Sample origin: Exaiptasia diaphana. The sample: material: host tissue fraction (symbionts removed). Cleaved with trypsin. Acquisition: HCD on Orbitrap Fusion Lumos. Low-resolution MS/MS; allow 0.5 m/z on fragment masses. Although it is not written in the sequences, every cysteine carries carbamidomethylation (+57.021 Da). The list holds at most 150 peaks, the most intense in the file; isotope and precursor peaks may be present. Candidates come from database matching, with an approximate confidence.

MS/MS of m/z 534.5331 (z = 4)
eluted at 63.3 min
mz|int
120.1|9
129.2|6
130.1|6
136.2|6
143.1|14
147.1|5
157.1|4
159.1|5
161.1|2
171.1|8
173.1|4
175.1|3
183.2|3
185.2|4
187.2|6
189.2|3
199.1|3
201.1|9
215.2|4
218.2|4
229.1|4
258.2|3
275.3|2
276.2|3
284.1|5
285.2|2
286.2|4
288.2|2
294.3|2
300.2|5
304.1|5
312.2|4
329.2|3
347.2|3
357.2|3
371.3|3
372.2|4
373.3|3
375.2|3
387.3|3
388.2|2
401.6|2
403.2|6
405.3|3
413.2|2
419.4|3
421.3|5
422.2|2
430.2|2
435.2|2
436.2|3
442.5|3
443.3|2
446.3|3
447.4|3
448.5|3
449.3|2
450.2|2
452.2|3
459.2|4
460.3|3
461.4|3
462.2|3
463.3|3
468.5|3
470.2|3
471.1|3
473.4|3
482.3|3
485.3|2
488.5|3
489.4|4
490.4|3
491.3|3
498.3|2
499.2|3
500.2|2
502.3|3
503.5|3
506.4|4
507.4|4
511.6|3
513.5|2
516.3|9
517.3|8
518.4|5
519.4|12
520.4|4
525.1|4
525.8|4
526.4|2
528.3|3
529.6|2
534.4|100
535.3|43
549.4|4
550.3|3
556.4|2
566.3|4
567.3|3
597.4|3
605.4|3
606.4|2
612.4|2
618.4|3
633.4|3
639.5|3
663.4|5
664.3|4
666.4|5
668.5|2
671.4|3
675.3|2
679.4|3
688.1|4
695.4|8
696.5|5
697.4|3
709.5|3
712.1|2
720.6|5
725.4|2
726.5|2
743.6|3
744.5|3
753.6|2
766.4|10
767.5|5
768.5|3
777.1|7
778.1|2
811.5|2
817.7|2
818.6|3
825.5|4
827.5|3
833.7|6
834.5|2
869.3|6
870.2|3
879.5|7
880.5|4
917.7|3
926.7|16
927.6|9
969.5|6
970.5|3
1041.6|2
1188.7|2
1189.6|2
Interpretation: IGIDALLNHFDVTEHIEAK
Confidence in the match: 99%
Modified residues: none | Intensity explained: 16% | Bonds covered: 15 of 18 | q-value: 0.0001 | Observed mass: 2134.103 Da
Peaks accounted for: 120.1 -> F immonium, 129.2 -> y(1)-H2O, 143.1 -> a(2), 147.1 -> y(1), 171.1 -> b(2), 218.2 -> y(2), 284.1 -> b(3), 347.2 -> y(3), 470.2 -> b(5), 597.4 -> y(5), 605.4 -> b(11)²⁺, 663.4 -> y(11)²⁺, 720.6 -> y(12)²⁺, 777.1 -> y(13)²⁺, 827.5 -> y(7), 833.7 -> y(14)²⁺, 869.3 -> y(15)²⁺, 926.7 -> y(16)²⁺ or y(8), 1041.6 -> y(9), 1188.7 -> y(10)